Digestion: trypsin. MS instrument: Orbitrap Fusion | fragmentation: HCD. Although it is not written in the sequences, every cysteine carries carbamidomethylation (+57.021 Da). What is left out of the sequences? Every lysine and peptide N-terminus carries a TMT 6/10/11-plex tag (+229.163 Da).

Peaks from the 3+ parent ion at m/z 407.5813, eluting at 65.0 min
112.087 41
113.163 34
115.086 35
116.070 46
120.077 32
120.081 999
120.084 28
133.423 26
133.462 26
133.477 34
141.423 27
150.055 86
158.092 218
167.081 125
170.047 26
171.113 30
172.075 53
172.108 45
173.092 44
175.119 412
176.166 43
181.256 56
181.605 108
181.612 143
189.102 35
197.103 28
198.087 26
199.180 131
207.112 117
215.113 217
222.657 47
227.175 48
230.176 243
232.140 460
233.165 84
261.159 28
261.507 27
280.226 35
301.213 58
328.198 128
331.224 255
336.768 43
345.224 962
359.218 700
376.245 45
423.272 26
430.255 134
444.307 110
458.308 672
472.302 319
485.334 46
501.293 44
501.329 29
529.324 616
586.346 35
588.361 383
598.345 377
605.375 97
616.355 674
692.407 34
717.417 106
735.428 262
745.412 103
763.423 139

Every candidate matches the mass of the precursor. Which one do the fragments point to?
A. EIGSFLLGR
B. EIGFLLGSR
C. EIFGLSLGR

A fits best.

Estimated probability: 0.99
Fragment annotation:
Imm-R-17: 112.09
Imm-F: 120.08
y(1)-17: 158.09
IG internal: 171.11
y(1): 175.12
LL-28 internal: 199.18
y(2)-17: 215.11
LL internal: 227.18
y(2): 232.14
FL-28 internal: 233.17
FL internal: 261.16
y(3)-17: 328.20
y(3): 345.22
y(4): 458.31
b(3): 529.32
b(4)-18: 598.35
y(5): 605.38
b(4): 616.36
y(6): 692.41
b(5)-18: 745.41
b(5): 763.42